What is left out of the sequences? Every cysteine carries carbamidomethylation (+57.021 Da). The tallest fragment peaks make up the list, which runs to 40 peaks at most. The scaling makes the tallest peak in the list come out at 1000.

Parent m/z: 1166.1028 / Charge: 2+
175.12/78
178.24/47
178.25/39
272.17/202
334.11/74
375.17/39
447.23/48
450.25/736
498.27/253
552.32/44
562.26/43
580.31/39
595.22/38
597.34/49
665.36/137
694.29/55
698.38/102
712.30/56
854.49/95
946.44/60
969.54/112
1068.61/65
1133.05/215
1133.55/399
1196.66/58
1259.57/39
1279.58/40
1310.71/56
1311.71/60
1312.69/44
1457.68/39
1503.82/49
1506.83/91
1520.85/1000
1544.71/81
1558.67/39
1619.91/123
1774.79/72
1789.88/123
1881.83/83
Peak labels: no ion series assigned
Sequence: no confident match
Observed mass: 2330.191 Da

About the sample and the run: Sample: Prevotella intermedia ATCC 25611 = DSM 20706. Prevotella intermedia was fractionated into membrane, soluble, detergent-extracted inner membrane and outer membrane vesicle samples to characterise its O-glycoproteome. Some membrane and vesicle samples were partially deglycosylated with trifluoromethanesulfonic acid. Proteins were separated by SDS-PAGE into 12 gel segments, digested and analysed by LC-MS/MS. The sample: strain: ATCC 25611. Protease used: trypsin. Instrument: Orbitrap Fusion Lumos; fragmentation: HCD.